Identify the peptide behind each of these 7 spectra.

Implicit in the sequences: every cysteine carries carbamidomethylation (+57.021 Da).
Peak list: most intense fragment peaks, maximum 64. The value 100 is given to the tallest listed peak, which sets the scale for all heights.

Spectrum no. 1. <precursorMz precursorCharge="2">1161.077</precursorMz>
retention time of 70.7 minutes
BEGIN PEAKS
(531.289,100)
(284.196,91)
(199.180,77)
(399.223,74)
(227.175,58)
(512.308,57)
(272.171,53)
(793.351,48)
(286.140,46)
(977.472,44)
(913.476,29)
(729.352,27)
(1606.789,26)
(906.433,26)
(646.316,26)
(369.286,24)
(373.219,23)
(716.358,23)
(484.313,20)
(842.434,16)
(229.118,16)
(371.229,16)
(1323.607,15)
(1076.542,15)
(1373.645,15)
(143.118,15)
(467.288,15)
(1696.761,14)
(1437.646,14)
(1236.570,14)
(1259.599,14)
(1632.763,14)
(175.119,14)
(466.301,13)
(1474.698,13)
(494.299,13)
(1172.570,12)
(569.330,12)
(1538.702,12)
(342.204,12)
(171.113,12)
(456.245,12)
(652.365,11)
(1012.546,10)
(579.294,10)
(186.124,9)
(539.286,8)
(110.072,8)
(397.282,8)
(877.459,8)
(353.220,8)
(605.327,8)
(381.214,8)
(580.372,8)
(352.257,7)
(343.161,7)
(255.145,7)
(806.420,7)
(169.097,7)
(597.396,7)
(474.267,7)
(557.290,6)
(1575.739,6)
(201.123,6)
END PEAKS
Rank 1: IIGIDLGTTNSCVAIM(ox)DGTTPR - secure
Bonds covered: 19 of 21
Peak annotations: int IG-CO (143.118), int IG (171.113), y1 (175.119), a2 (199.180), int ID-CO (201.123), b2 (227.175), int ID (229.118), y2-NH3 (255.145), y2 (272.171), b3 (284.196), int GID (286.140), int IDL (342.204), a4 (369.286), y3 (373.219), b4 (397.282), int IGID (399.223), y4 (474.267), a5 (484.313), b5-H2O (494.299), b5 (512.308), y5 (531.289), y6 (646.316), y7-CH4SO (729.352), y7 (793.351), y8-CH4SO (842.434), y8 (906.433), y9-CH4SO (913.476), y9 (977.472), y10-CH4SO (1012.546), y10 (1076.542), y11-CH4SO (1172.570), y11 (1236.570), y12-CH4SO (1259.599), y12 (1323.607), y13-CH4SO (1373.645), y13 (1437.646), y14-CH4SO (1474.698), y14 (1538.702), y15-CH4SO (1575.739), y16-CH4SO (1632.763), y16 (1696.761)

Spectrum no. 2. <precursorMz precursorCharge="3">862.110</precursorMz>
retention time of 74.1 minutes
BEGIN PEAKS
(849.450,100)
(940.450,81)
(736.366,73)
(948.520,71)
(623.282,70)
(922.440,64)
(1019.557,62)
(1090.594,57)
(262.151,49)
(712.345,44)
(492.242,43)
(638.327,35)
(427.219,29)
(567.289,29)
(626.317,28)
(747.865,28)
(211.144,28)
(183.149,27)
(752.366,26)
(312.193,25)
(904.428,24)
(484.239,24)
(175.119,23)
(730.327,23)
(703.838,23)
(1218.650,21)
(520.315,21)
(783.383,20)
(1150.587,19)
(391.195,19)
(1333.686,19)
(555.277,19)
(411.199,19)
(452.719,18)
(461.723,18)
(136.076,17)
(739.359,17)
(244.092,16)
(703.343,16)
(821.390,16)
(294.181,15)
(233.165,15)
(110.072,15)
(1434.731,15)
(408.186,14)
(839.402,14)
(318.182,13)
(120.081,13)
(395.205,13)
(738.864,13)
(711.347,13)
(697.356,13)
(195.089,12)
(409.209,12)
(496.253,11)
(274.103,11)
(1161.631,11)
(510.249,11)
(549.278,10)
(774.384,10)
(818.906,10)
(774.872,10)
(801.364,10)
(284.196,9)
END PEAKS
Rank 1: HGTVTAANSTPLTDGAAAVILMTESR - secure
Bonds covered: 22 of 25
Peak annotations: imm. H (110.072), y1 (175.119), int PL-CO (183.149), b2 (195.089), int PL (211.144), int DGA (244.092), y2 (262.151), int TDG (274.103), int AVI (284.196), int TPL-H2O (294.181), int TPL (312.193), y3 (391.195), b4 (395.205), b9-H2O++ (411.199), int PLTD (427.219), b10-H2O++ (461.723), int PLTDG (484.239), y4 (492.242), b5 (496.253), b11-H2O++ (510.249), b6-H2O (549.278), int PLTDGA (555.277), b6 (567.289), y5 (623.282), b13++ (626.317), b7 (638.327), b15-H2O++ (703.343), b15-NH3++ (703.838), b15++ (712.345), y6 (736.366), b16-H2O++ (738.864), b16-H2O++ isotope (739.359), b16++ (747.865), b8 (752.366), b17-H2O++ (774.384), b17-NH3++ (774.872), b17++ (783.383), b18++ (818.906), b9-H2O (821.390), b9 (839.402), y7 (849.450), b10-H2O (922.440), b10 (940.450), y8 (948.520), y9 (1019.557), y10 (1090.594), b12 (1150.587), y11 (1161.631), y12 (1218.650), y13 (1333.686), y14 (1434.731)

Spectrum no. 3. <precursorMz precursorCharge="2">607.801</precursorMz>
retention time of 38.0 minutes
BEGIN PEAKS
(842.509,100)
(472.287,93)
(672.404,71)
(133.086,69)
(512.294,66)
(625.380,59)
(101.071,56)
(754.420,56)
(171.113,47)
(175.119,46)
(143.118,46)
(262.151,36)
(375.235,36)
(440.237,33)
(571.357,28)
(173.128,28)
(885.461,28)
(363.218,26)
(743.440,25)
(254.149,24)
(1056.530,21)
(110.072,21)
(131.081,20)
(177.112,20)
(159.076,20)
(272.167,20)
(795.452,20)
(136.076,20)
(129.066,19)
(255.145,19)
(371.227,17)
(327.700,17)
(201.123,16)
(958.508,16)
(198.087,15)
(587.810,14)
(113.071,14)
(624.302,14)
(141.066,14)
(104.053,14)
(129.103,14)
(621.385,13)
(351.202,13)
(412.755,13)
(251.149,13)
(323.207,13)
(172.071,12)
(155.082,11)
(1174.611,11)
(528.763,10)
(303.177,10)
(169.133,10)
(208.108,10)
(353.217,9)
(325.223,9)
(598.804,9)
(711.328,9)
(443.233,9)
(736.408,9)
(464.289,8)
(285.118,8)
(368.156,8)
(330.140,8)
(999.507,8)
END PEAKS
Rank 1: GTGNMELHLSR - secure
Bonds covered: 9 of 10
Peak annotations: imm. M (104.053), imm. H (110.072), a2 (131.081), b2-H2O (141.066), b2 (159.076), y1 (175.119), b3-H2O (198.087), y2 (262.151), b4 (330.140), y3 (375.235), y7++ (443.233), y4 (512.294), y9++ (528.763), y5 (625.380), y6-H2O (736.408), y6 (754.420), y7 (885.461), y8 (999.507), y9 (1056.530)

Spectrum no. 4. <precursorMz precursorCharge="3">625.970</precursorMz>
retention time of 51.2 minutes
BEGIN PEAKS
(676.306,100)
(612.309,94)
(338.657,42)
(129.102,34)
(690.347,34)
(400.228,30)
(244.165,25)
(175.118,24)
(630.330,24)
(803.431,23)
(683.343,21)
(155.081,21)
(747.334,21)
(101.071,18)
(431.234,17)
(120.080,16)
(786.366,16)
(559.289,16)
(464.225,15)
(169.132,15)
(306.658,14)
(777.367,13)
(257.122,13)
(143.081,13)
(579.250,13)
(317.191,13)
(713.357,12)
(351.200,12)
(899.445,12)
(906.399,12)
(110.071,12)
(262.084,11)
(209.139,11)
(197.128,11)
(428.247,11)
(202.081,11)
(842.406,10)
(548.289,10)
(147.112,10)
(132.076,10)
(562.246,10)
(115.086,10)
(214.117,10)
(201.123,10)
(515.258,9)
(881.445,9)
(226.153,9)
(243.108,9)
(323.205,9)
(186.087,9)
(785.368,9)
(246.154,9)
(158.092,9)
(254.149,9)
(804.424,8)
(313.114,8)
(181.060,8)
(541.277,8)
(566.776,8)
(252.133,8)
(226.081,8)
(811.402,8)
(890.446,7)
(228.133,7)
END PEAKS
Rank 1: AANAGGVATSGLEM(ox)AQNAAR - secure
Bonds covered: 13 of 19
Peak annotations: imm. Q (101.071), a2 (115.086), b2 (143.081), y1-NH3 (158.092), y1 (175.118), int AGG (186.087), int GGV (214.117), int GVA (228.133), int NAG (243.108), y2 (246.154), b3 (257.122), y3 (317.191), y4 (431.234), b7 (541.277), y5 (559.289), b8 (612.309), y6 (630.330), b9 (713.357), y7 (777.367), y8-CH4SO (842.406), y8 (906.399)

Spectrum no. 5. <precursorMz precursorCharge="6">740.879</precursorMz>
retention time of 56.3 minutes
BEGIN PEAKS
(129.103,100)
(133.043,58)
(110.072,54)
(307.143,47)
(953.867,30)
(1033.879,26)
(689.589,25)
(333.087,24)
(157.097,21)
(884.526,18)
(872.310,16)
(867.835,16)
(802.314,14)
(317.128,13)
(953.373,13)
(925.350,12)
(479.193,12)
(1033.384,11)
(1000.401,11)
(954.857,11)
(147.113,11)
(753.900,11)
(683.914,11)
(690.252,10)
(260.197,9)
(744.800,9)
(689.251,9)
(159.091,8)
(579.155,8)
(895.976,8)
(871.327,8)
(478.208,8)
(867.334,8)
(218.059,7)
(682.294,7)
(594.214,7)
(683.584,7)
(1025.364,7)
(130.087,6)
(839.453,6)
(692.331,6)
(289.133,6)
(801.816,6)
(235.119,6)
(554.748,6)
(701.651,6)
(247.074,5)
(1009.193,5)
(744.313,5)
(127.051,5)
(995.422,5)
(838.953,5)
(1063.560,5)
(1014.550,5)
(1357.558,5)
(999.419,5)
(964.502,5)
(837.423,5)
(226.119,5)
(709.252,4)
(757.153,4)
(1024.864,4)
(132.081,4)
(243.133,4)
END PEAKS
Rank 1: WATHGEPSEVNAHPHVSEHIVVVHNGIIENHEPLREELK - probable
Bonds covered: 10 of 38
Peak annotations: imm. H (110.072), y1-H2O (129.103), y1-NH3 (130.087), y1 (147.113), imm. W (159.091), y2 (260.197), b6 (682.294), b19+++ (701.651), y12++ (753.900), y14++ (838.953), y14++ isotope (839.453), y7 (884.526), y15++ (895.976), y16++ (964.502), b9 (995.422)

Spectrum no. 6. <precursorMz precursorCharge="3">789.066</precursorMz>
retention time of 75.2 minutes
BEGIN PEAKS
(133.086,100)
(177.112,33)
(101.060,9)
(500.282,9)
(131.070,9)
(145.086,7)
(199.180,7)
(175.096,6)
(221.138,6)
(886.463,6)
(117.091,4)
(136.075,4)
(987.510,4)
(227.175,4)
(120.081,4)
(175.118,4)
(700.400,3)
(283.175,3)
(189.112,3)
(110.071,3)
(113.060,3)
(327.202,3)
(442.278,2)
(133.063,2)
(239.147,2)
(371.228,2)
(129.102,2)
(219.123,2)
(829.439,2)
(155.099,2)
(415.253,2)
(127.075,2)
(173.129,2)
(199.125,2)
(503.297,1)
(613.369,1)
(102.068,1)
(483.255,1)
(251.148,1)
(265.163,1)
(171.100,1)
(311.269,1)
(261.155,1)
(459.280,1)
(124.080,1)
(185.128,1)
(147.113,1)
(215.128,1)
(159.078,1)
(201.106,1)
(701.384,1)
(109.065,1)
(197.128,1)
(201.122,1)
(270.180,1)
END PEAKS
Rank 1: LLSPFASFDESALTGESIPVER - probable
Bonds covered: 8 of 21
Peak annotations: imm. F (120.081), y1 (175.118), a2 (199.180), b2 (227.175), y4-NH3 (483.255), y4 (500.282), y5 (613.369), y6 (700.400), y7 (829.439), y8 (886.463), y9 (987.510)

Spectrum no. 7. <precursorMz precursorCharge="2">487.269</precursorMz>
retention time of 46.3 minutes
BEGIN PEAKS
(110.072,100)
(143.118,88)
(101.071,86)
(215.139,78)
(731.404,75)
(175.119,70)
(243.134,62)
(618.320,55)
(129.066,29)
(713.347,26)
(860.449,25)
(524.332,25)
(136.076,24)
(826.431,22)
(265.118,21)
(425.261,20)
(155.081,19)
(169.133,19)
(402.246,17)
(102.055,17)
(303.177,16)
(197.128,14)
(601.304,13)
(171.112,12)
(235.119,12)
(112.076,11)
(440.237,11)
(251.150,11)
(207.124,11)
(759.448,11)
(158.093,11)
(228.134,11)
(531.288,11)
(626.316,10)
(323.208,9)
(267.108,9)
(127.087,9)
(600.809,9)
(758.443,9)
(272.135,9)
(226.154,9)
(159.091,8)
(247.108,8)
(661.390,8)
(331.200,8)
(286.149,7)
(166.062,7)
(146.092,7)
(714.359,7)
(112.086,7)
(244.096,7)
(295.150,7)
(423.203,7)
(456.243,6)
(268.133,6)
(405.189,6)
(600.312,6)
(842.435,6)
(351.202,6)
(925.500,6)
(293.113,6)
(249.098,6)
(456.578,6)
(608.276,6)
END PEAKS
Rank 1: IEISELNR - probable
Bonds covered: 6 of 7
Peak annotations: imm. E (102.055), imm. R-NH3 (112.086), y1-NH3 (158.093), y1 (175.119), a2 (215.139), b2 (243.134), y2-NH3 (272.135), y3 (402.246), y4 (531.288), y5-H2O (600.312), y5 (618.320), y6 (731.404), y7-H2O (842.435), y7 (860.449)

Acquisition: The proteins had been digested by trypsin. Fragmentation: HCD; instrument: Q Exactive HF.